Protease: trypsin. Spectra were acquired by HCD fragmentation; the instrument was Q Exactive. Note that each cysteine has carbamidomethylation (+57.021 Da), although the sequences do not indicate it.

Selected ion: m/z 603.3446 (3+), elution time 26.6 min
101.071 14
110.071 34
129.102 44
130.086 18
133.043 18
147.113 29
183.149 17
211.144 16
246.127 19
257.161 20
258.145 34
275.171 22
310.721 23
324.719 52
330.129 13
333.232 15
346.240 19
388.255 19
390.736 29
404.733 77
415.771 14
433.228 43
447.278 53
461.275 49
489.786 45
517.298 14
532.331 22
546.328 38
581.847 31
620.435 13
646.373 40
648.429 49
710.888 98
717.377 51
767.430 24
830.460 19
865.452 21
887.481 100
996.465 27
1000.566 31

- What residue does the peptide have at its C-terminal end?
  Residue: lysine (K).

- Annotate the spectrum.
  y1	147.11
y2	275.17
y3	388.26
y4	517.30
y6	717.38
y7	830.46
y8	887.48
y9	1000.57
b5	648.43
b5²⁺	324.72
b6²⁺	404.73
b7²⁺	461.28
b8²⁺	489.79
b9²⁺	546.33
b10²⁺	581.85
b11²⁺	646.37
b12²⁺	710.89
b13²⁺	767.43
y1-H2O	129.10
y1-NH3	130.09
y2-H2O	257.16
y2-NH3	258.15
a5	620.44
AEE internal	330.13
immonium Q	101.07
immonium H	110.07
immonium C(cam)	133.04

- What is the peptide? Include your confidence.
  KRILHCLGLAEEIQK (very strong)

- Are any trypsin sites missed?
  Missed cleavages: 2; C-terminal to K1 and R2.